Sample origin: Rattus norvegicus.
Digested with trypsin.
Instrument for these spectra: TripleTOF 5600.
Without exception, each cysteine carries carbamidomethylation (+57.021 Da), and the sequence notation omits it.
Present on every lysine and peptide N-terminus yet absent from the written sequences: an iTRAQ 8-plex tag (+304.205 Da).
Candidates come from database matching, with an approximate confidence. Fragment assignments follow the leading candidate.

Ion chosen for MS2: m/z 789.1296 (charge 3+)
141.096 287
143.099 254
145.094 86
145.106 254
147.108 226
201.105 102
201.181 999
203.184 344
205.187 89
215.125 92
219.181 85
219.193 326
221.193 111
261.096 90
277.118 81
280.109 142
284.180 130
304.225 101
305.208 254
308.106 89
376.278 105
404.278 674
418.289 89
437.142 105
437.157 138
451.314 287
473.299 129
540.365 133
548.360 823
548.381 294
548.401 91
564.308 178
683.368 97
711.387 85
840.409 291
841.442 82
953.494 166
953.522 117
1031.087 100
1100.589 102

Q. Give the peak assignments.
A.
451.314 → y1 +K
548.381 → y2 +P
540.365 → y4++ +KV
404.278 → b1 +V
564.308 → b2 +C
711.387 → b3 +F
840.409 → b4 +E
953.494 → b5 +L
1100.589 → b6 +F
376.278 → a1
683.368 → a3
437.142 → internal-CFE
305.208 → intact tag

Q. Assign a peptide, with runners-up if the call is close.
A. {"VCFELFADKVPK": "99%"}

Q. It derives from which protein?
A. Peptidyl-prolyl cis-trans isomerase A (Ppia, P10111), residues 20 to 31 (not unique: other genes encoding it, 1).

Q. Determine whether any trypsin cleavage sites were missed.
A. 1; cleavage was missed after K9.